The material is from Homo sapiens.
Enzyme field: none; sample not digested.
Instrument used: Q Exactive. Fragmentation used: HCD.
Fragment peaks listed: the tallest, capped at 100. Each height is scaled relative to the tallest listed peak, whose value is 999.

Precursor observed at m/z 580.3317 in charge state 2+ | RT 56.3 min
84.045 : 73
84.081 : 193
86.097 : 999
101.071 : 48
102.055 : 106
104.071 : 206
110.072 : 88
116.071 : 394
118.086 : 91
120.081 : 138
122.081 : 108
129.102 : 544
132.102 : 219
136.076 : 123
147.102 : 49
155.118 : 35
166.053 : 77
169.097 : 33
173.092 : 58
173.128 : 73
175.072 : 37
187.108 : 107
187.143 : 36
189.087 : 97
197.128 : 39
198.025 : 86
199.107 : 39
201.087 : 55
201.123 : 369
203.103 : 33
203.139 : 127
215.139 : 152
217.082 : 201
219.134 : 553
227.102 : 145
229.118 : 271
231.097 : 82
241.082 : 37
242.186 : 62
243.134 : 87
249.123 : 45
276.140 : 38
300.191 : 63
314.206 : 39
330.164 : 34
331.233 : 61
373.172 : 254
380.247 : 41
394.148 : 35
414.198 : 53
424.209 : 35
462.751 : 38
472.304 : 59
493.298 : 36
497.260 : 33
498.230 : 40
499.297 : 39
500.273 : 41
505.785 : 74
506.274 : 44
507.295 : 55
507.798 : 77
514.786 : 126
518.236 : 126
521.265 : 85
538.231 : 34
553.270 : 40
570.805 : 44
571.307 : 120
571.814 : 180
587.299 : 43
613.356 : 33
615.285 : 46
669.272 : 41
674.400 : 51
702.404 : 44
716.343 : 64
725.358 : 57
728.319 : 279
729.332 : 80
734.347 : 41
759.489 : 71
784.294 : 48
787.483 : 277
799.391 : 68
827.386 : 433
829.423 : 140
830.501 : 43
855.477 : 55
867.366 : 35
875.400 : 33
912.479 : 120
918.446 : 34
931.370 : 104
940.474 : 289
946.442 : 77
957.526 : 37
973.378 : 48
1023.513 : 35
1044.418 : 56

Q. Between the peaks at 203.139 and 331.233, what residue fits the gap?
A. The gap amounts to 128.094; the matching residue is lysine (K) at residue mass 128.095.

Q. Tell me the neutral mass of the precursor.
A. It comes to 1158.649 Da, via (m/z − 1.00728) × 2.

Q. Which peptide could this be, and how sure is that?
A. SELKEEIKAL 0.99

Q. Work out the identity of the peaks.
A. {"86.097": "L/I immonium", "132.102": "y1", "217.082": "b2", "84.081": "K-NH3 immonium", "571.814": "parent-NH3++", "829.423": "b7", "203.139": "y2", "514.786": "b9++", "102.055": "E immonium", "189.087": "a2", "505.785": "b9-H2O++", "84.045": "E-H2O immonium", "716.343": "b6", "331.233": "y3", "506.274": "b9-NH3++", "702.404": "y6", "830.501": "y7", "587.299": "b5", "500.273": "internal ELKE", "314.206": "y3-NH3", "957.526": "b8", "330.164": "b3"}

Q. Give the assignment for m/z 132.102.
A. The peak at m/z 132.102 is the ion y1, which here means the last residue (L), charge 1+.

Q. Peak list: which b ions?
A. b2, b3, b5, b6, b7, b8 and b9.